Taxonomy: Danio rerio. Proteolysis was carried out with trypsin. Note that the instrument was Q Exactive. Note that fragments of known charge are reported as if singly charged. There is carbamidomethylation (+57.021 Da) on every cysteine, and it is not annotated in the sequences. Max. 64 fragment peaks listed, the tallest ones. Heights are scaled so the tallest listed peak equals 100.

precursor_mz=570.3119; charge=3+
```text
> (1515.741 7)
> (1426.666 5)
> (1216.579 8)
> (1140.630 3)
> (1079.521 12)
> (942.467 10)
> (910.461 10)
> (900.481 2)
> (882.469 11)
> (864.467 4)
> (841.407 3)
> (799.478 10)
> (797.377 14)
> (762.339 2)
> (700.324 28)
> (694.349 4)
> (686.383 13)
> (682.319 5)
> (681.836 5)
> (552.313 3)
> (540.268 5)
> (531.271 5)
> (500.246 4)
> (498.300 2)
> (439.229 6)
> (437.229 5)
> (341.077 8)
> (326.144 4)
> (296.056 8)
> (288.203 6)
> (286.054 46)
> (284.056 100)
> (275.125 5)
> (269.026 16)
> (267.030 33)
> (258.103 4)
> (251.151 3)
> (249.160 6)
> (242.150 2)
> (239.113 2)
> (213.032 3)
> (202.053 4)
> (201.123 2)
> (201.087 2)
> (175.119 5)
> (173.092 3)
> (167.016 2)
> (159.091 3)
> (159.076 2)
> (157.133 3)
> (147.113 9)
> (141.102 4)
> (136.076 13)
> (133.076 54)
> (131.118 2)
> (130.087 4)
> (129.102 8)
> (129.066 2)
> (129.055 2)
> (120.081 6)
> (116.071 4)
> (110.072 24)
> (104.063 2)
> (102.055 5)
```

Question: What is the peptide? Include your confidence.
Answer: AELRDDPIISTHLTK
Match confidence: near certain
Runners-up: nothing close

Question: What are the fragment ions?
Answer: 700.324 (b6) | 110.072 (H immonium) | 797.377 (b7) | 686.383 (y6) | 882.469 (a8) | 910.461 (b8) | 147.113 (y1) | 129.102 (y1-H2O) | 439.229 (internal-ISTH) | 102.055 (E immonium) | 682.319 (b6-H2O) | 326.144 (internal-STH) | 500.246 (internal-LRDD) | 130.087 (y1-NH3) | 116.071 (y2-NH3 2+) | 173.092 (a2) | 201.087 (b2) | 498.300 (y4)

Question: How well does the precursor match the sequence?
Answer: Against the calculated m/z of 570.3125, the error is -1.0 ppm.

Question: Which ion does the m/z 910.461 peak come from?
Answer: The ion at m/z 910.461 is b8, corresponding to the first 8 residues (AELRDDPI), charge 1+.

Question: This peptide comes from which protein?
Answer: 26S proteasome non-ATPase regulatory subunit 11A (psmd11a, F6P3G4), residues 310 to 324.